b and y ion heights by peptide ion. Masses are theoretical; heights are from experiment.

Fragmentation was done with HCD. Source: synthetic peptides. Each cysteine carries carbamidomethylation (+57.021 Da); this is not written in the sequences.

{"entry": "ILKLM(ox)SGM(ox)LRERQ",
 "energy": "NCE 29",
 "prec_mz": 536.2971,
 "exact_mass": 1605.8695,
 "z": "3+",
 "peaks": [[147.076, 402, "y1"], [227.175, 217, "b2"], [303.178, 33, "y2"], [355.270, 33, "b3"], [453.235, 33, "y7²⁺"], [453.743, 33, "b8²⁺"], [468.354, 98, "b4"], [496.751, 119, "y8²⁺"], [570.268, 369, "y9²⁺"], [626.810, 847, "y10²⁺"], [652.857, 22, "b11²⁺"], [690.858, 999, "y11²⁺"], [730.907, 54, "b12²⁺"], [747.400, 206, "y12²⁺"]]}

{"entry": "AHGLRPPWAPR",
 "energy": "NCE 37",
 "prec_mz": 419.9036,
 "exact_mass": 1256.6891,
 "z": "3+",
 "peaks": [[175.119, 210, "y1"], [209.103, 320, "b2"], [266.125, 40, "b3"], [272.172, 110, "y2"], [313.674, 100, "y5²⁺"], [343.209, 120, "y3"], [362.200, 230, "y6²⁺"], [440.251, 30, "y7²⁺"], [458.251, 40, "b8²⁺"], [496.793, 70, "y8²⁺"], [525.304, 999, "y9²⁺"], [529.288, 140, "y4"], [593.833, 30, "y10²⁺"], [626.341, 230, "y5"], [723.394, 519, "y6"], [915.495, 10, "b8"]]}

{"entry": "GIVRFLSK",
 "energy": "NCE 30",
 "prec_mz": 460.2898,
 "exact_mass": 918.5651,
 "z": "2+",
 "peaks": [[147.113, 779, "y1"], [171.113, 290, "b2"], [234.145, 889, "y2"], [270.181, 50, "b3"], [343.721, 10, "b6²⁺"], [347.229, 90, "y3"], [375.237, 230, "y6²⁺"], [426.282, 250, "b4"], [431.779, 70, "y7²⁺"], [494.297, 60, "y4"], [573.351, 340, "b5"], [650.398, 260, "y5"], [686.435, 999, "b6"], [749.467, 839, "y6"], [773.467, 759, "b7"]]}